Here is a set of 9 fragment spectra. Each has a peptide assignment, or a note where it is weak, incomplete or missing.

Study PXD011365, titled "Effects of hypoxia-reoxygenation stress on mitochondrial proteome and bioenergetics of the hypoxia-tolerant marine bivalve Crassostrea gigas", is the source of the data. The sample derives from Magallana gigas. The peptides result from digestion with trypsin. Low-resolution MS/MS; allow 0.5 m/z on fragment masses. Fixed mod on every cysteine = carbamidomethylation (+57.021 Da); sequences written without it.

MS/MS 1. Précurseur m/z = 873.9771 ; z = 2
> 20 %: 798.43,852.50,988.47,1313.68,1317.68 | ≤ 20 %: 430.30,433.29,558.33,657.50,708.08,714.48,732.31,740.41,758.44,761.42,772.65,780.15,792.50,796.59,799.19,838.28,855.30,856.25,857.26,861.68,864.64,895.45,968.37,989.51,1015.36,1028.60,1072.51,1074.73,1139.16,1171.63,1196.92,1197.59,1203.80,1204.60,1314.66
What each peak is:
y3	430.30
y7	852.50
y8	1015.36
y9	1072.51
y10	1171.63
b7	732.31
b8	895.45
b11	1204.60
b12	1317.68
b5-H2O	558.33
b6-H2O	657.50
b7-H2O	714.48
Suggested sequence: TVVYLVGYPDPIPWK
Probability: 90%
Other contenders: none found
Explained intensity: 30%; Bonds covered: 6 of 14

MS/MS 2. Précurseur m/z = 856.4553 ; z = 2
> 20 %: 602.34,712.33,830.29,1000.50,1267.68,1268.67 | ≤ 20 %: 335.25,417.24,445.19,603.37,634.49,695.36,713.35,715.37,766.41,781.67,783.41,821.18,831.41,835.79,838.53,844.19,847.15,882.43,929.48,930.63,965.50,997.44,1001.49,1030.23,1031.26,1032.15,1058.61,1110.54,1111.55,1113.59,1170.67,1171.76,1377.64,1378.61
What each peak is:
y3	335.25
y6	602.34
y7	715.37
y8	830.29
y9	929.48
y10	1000.50
y11	1113.59
y12	1170.67
y13	1267.68
y13++	634.49
b4	445.19
b7	712.33
b8	783.41
b9	882.43
b10	997.44
b11	1110.54
b14	1377.64
b7-NH3	695.36
b8-NH3	766.41
y4-NH3 or a4	417.24
y6 13C	603.37
b7 13C	713.35
y8 13C	831.41
y9 13C	930.63
y10 13C	1001.49
b11 13C	1111.55
y13 13C	1268.67
b14 13C	1378.61
Suggested sequence: GCNLPGIAVDLPAVSTK
Probability: 99%
Other contenders: none found
Explained intensity: 83%; Bonds covered: 9 of 16

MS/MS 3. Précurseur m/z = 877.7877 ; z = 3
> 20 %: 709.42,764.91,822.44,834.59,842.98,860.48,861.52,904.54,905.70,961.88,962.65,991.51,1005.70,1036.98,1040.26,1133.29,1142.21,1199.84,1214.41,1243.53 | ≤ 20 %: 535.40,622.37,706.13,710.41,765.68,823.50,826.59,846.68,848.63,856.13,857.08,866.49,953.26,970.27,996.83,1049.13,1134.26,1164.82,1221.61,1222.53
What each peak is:
y5	535.40
y6	622.37
y7	709.42
y8	822.44
y12	1221.61
b7	826.59
b12++	706.13
b15++	856.13
b16++	905.70
b18++	1005.70
b19++	1049.13
b21++	1142.21
b22++	1199.84
b23++	1243.53
y9-NH3	904.54
b17-H2O++	953.26
b19-H2O++	1040.26
b21-H2O++	1133.29
y11 or b10-H2O	1164.82
y7 13C	710.41
y8 13C	823.50
y12 13C	1222.53
Suggested sequence: DRVTQLLDQLEVGENVISSSVDSK
Probability: 90%
Other contenders: none found
Explained intensity: 53%; Bonds covered: 10 of 23

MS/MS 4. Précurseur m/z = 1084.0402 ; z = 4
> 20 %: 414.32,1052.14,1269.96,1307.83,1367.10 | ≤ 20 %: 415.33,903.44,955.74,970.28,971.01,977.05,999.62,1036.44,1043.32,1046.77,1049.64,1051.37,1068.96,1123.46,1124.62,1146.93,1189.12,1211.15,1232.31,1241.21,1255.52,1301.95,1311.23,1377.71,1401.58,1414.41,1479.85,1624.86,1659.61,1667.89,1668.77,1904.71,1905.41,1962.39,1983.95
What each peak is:
y4	414.32
y9	999.62
b10	1049.64
b17++	970.28
b18++	1051.37
b20++	1123.46
b24++	1367.10
b30++	1667.89
y22-H2O++	1189.12
y24-H2O++	1311.23
b23-NH3++	1301.95
Suggested sequence: SAIRDPNPVVCLENEIMYGSPFEISDEALSPDFLIPIGK
Probability: 60%
Other contenders: something unlisted (prob. 40%)

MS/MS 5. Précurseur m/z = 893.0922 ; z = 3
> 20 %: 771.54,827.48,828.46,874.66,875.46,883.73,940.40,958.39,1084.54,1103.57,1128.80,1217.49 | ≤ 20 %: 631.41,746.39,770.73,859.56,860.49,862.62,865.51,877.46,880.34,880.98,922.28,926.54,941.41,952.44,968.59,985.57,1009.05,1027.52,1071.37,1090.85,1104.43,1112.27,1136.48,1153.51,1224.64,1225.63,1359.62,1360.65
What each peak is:
y8	926.54
y19++	1009.05
b8	865.51
b15++	770.73
b22++	1153.51
b23++	1217.49
Suggested sequence: DAIDDMGFTASLSTDNPEVQVVQPK
Probability: 60%
Other contenders: something unlisted (prob. 40%)

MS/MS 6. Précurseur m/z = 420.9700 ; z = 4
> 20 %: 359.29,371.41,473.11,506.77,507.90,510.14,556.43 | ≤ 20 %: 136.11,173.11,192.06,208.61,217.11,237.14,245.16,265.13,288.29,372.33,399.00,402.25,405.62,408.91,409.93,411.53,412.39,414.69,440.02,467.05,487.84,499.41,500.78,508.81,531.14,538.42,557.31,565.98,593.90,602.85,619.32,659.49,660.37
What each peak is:
y2	288.29
y7++	487.84
y8++	538.42
y8+++	359.29
y9++	602.85
y10++	659.49
y10+++	440.02
y11+++	473.11
y12+++	506.77
b2	265.13
a2	237.14
Suggested sequence: YTVLETHKEYELR
Probability: 98%
Other contenders: none found
Explained intensity: 45%; Bonds covered: 7 of 12

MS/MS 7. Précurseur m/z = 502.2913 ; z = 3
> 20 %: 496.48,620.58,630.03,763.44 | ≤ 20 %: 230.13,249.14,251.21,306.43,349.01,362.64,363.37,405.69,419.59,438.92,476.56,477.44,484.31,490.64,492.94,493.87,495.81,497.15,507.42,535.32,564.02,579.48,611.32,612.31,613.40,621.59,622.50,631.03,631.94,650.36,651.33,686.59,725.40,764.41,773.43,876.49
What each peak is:
y5	535.32
y6	650.36
y7	763.44
y8	876.49
y8++	438.92
y9++	507.42
y10++	564.02
y11++	620.58
b2-NH3	249.14
b5-NH3	612.31
b5-H2O or y11-H2O++	611.32
prec-H2O+++	496.48
b5-NH3 13C	613.40
y6 13C	651.33
y7 13C	764.41
Suggested sequence: QHIIHIIDFGLAK
Probability: 99%
Other contenders: none found
Explained intensity: 51%; Bonds covered: 7 of 12

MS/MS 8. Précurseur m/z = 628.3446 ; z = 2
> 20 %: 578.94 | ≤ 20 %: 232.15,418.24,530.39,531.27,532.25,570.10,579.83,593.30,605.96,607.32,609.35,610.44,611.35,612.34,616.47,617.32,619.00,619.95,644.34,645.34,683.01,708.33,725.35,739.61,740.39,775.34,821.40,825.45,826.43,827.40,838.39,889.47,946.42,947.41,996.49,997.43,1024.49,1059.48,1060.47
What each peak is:
y2	232.15
y4	418.24
y5	531.27
y6	644.34
y7	775.34
y8	889.47
y9	946.42
y10	1059.48
y10++	530.39
y11++	578.94
b6	612.34
b7	725.35
b8	838.39
b10	1024.49
b7-NH3	708.33
b8-NH3	821.40
a10	996.49
prec-H2O++	619.00
y5 13C	532.25
y6 13C	645.34
y9 13C	947.41
y10 13C	1060.47
Suggested sequence: VPLGNMLLGEGR
Probability: 99%
Other contenders: none found
Explained intensity: 78%; Bonds covered: 9 of 11

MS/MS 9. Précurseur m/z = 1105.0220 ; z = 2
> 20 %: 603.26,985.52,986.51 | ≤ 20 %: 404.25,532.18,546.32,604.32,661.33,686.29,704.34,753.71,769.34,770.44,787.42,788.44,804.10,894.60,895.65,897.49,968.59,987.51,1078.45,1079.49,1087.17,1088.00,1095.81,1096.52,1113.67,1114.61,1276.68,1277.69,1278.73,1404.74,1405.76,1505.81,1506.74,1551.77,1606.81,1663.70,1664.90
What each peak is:
y4	546.32
y5	661.33
y8	985.52
y9	1113.67
y10	1276.68
y11	1404.74
y12	1505.81
y13	1606.81
y13++	804.10
b3	404.25
b4	532.18
b5	603.26
b6	704.34
b14	1663.70
y15-H2O++	894.60
b6-H2O	686.29
b7-H2O	787.42
b9-H2O	1078.45
b9-NH3	1079.49
b5 13C	604.32
y8 13C	986.51
y9 13C	1114.61
y10 13C	1277.69
y11 13C	1405.76
y12 13C	1506.74
b14 13C	1664.90
Suggested sequence: (-17.03)-QYEQATTQYKPNIDELER
Probability: 99%
Other contenders: none found
Explained intensity: 80%; Bonds covered: 10 of 17